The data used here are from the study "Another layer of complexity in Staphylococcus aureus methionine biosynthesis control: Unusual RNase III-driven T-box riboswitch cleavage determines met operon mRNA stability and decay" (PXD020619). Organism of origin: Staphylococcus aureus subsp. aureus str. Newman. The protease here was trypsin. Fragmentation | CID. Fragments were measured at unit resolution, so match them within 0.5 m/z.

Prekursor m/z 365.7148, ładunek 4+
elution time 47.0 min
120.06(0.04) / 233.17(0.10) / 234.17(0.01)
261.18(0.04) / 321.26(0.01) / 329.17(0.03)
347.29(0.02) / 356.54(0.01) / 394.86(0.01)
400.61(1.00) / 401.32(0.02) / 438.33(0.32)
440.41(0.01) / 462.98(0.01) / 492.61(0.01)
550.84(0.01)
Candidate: FLVDR(+10.01)EGNVVK(+8.01)R(+10.01)
Conf.: very likely, 85%
Modifications: a heavy SILAC label on R5, a heavy SILAC label on K11 and a heavy SILAC label on R12 | Theoretical neutral mass: 1458.8301 Da | Precursor mass error: -0.0 ppm | Bond coverage: 3 of 11 | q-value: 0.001 | Organism: Staphylococcus aureus | Neutral mass: 1458.830 Da | Residues whose order the peaks leave open: V3-D4, R5-R12
Peak annotations: a2 at 233.17 | b2 at 261.18 | y8+++ at 329.17 | y10+++ at 400.61 | y11+++ at 438.33